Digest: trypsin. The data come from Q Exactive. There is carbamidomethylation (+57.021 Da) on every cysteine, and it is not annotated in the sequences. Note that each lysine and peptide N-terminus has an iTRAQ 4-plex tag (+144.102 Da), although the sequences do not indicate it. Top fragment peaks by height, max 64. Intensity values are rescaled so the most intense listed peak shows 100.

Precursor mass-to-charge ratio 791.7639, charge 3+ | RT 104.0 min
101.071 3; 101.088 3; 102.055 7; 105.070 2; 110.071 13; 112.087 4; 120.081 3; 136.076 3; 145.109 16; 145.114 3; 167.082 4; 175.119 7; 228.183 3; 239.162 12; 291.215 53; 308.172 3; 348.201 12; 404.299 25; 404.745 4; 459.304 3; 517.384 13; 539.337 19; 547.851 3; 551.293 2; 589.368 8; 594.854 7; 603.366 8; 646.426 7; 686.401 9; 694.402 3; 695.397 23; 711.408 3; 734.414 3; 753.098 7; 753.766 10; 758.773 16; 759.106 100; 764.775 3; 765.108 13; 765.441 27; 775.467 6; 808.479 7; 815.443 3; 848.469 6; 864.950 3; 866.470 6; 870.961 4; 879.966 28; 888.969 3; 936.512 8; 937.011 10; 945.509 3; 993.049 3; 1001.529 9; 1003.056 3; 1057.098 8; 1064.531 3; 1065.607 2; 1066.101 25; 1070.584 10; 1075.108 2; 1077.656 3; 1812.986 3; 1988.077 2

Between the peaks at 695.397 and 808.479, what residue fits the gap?
The two peaks differ by 113.082; this matches leucine or isoleucine (L/I), residue mass 113.084.

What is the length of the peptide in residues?
Residues: 15.

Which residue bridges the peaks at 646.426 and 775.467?
The difference is 129.041, which corresponds to glutamate (E), residue mass 129.043.

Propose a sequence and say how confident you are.
YKDIIRQPS(ph)EEEIIK
Match confidence: 99%

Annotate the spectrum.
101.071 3 imm. Q; 101.088 3 ?; 102.055 7 imm. E; 105.070 2 ?; 110.071 13 ?; 112.087 4 imm. R-NH3; 120.081 3 ?; 136.076 3 imm. Y; 145.109 16 intact tag; 145.114 3 ?; 167.082 4 ?; 175.119 7 ?; 228.183 3 ?; 239.162 12 ?; 291.215 53 y1; 308.172 3 b1; 348.201 12 b3²⁺; 404.299 25 y2; 404.745 4 b4²⁺; 459.304 3 ?; 517.384 13 y3; 539.337 19 b6²⁺; 547.851 3 ?; 551.293 2 ?; 589.368 8 ?; 594.854 7 b7-NH3²⁺; 603.366 8 b7²⁺; 646.426 7 y4; 686.401 9 b9-H3PO4²⁺; 694.402 3 ?; 695.397 23 b3; 711.408 3 ?; 734.414 3 y11-H3PO4²⁺; 753.098 7 ?; 753.766 10 ?; 758.773 16 ?; 759.106 100 parent-H3PO4³⁺; 764.775 3 ?; 765.108 13 ?; 765.441 27 ?; 775.467 6 y5; 808.479 7 b4; 815.443 3 b11-H3PO4²⁺; 848.469 6 y13-H3PO4²⁺; 864.950 3 ?; 866.470 6 ?; 870.961 4 ?; 879.966 28 b12-H3PO4²⁺; 888.969 3 ?; 936.512 8 b13-H3PO4²⁺; 937.011 10 b13-H3PO4²⁺ iso1; 945.509 3 ?; 993.049 3 b14-H3PO4²⁺; 1001.529 9 ?; 1003.056 3 ?; 1057.098 8 ?; 1064.531 3 ?; 1065.607 2 ?; 1066.101 25 ?; 1070.584 10 y8-H3PO4; 1075.108 2 ?; 1077.656 3 b6; 1812.986 3 ?; 1988.077 2 ?

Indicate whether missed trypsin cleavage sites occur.
The sequence shows 2: after K2 and R6.

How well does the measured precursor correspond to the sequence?
The calculated value is m/z 791.7645, and the resulting error is -0.8 ppm.